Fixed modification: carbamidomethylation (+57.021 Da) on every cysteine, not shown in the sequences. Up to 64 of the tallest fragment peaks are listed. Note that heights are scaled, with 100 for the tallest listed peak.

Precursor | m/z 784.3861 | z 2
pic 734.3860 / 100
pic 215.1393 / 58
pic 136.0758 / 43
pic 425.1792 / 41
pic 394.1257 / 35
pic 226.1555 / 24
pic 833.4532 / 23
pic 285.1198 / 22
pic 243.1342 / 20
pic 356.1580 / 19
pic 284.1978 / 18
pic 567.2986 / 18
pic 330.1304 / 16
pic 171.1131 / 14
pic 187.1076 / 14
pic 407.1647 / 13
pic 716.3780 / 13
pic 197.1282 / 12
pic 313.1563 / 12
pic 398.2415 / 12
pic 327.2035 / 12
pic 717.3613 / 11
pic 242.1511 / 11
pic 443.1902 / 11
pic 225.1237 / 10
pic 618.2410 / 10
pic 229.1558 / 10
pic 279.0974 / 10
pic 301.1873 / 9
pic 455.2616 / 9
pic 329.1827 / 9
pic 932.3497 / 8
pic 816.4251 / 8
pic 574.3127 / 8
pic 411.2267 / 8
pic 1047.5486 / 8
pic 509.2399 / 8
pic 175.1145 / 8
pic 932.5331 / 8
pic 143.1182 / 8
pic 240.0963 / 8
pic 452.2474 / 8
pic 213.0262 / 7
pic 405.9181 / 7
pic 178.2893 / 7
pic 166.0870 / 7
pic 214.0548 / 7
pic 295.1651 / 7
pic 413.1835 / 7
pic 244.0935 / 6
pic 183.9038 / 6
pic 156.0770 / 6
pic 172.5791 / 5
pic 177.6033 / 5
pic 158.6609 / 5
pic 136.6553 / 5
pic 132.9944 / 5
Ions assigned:
* 166.0870 = y1
* 509.2399 = y5
* 734.3860 = y7
* 833.4532 = y8
* 932.5331 = y9
* 1047.5486 = y10
* 243.1342 = b2
* 716.3780 = y7-H2O
* 717.3613 = y7-NH3
* 816.4251 = y8-NH3
* 225.1237 = b2-H2O
* 618.2410 = b5-H2O
* 215.1393 = a2
* 197.1282 = int VP
* 226.1555 = int PK
* 279.0974 = int YD
* 301.1873 = int KTA
* 327.2035 = int PKT
* 330.1304 = int DDV
* 394.1257 = int YDD
* 398.2415 = int PKTA
* 411.2267 = int DVVP
* 455.2616 = int PKTAG
* 136.0758 = Y immonium
Best match: ELYDDVVPKTAGNF
Confidence in the match: almost certain
Modifications: none | Chemical formula: C71H106N16O24 | Cleavages seen: 7 of 13 | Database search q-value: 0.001 | Protein: Peptidyl-prolyl cis-trans isomerase 3 (cyn-3, P52011) | Termini: one end was not made by the enzyme

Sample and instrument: The sample under study is from Caenorhabditis elegans. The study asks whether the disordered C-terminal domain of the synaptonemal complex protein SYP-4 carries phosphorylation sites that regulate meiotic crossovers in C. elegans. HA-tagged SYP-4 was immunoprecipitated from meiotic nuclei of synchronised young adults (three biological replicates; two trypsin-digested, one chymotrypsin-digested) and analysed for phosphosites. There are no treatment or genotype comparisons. Conditions of this sample: strain: syp-4::ha(ie29); gfp::cosa-1(meIs8); genotype: HA-tagged SYP-4, GFP-tagged COSA-1; material: meiotic nuclei from germline; time: young adult (48 hours after L1); medium: peptone-enriched nematode growth medium with E. coli OP50; treatment: bait: anti-HA antibody (SYP-4::HA); extract: anti-HA immunoprecipitation, in-gel digestion. Proteolytic enzyme: chymotrypsin.